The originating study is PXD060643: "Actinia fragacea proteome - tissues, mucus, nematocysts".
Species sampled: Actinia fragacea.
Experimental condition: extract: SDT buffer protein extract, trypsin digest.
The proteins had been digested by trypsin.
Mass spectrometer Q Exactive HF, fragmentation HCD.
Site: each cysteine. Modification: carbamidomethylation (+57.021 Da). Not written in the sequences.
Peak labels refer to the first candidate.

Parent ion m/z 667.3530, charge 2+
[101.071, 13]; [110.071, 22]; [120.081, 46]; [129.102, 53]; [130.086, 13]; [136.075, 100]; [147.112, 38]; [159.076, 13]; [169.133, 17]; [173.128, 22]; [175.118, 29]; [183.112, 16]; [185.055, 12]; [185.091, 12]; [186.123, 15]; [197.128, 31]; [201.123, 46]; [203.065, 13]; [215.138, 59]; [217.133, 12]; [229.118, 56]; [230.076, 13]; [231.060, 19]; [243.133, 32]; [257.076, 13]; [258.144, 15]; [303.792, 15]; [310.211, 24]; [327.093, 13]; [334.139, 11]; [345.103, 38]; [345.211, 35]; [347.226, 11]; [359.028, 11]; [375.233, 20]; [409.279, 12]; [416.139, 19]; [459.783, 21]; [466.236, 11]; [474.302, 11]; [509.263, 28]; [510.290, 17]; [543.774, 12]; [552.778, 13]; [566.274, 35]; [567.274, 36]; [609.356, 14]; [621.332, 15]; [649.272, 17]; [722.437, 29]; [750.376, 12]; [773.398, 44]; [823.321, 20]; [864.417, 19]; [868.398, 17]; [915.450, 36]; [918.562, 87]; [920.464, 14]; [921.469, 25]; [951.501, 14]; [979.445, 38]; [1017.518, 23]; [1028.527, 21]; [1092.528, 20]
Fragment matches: 129.102 = y1-H2O, 130.086 = y1-NH3, 136.075 = imm Y, 147.112 = y1, 203.065 = a2, 230.076 = DGG internal, 231.060 = b2, 310.211 = PVL internal, 327.093 = b4-H2O, 345.103 = b4, 347.226 = y3, 409.279 = PVLV internal, 416.139 = b5, 459.783 = y8++, 510.290 = y4, 609.356 = y5, 722.437 = y6, 918.562 = y8
Putative IDs: {"DDGGAPVLVYTVK": "secure, 99%"}
Mods: none | Molecular formula: C60H96N14O20 | Monoisotopic mass: 1332.6925 Da | Precursor error: -0.8 ppm | Share of listed intensity explained: 34% | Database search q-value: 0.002 | From protein: receptor protein-tyrosine kinase (LOC116300137, A0A6P8IBQ2) | Order not shown by the fragments: P6-V7, T11-V12